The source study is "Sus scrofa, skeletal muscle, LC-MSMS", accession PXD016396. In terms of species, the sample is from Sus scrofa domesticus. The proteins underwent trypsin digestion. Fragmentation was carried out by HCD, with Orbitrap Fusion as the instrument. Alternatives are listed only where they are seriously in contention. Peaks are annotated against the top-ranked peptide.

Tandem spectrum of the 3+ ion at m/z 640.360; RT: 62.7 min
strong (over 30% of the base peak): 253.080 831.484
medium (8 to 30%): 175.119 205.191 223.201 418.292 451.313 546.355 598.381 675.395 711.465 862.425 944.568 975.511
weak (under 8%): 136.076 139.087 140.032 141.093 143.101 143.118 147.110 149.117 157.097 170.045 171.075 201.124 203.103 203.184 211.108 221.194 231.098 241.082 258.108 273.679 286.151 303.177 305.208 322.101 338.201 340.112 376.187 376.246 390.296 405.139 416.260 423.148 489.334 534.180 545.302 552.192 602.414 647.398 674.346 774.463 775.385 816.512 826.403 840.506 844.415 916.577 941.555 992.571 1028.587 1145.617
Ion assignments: 831.484: b5 | 862.425: y7 | 675.395: b3 | 418.292: b1 | 546.355: b2 | 975.511: y8 | 944.568: b6 | 175.119: y1 | 775.385: y6 | 545.302: y4 | 674.346: y5 | 774.463: b4 | 416.260: y3 | 1145.617: y10 | 286.151: y2-NH3 | 647.398: a3 | 303.177: y2 | 916.577: a6 | 390.296: a1 | 844.415: y7-H2O
Shortlist:
#1 [iTRAQ8plex]-LQEVGILSTEELQR | 99%
PTMs: an iTRAQ 8-plex tag on the N-terminus | Formula: C76[13C]7H143N22[15N]O28 | Theoretical neutral mass: 1918.0678 Da | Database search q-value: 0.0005 | Observed mass: 1918.058 Da